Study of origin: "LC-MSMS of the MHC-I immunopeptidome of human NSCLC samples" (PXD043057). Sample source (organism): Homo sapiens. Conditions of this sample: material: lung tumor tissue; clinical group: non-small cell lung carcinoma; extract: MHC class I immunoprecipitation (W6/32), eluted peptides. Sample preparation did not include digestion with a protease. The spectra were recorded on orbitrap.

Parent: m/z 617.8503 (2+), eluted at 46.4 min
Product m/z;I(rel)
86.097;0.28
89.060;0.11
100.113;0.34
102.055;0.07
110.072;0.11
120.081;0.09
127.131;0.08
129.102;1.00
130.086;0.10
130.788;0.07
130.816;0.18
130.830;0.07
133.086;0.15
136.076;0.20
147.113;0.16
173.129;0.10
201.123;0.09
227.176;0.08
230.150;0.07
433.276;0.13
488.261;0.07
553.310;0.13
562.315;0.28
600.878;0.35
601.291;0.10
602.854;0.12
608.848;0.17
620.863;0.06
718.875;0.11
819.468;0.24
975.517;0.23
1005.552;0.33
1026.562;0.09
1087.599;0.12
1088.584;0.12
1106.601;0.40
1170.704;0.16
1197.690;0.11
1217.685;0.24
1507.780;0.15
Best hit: KTWTWVGTKK
Probability correct: 0.99
Mass error: -0.8 ppm | Share of listed intensity explained: 39% | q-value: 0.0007 | Species: Homo sapiens | Observed mass: 1233.686 Da
Ions assigned: y1-H2O 129.102 | y1-NH3 130.086 | y1 147.113 | b2 230.150 | y4 433.276 | p-H2O 2+ 608.848 | y7 819.468 | y8 1005.552 | b9 1088.584 | y9 1106.601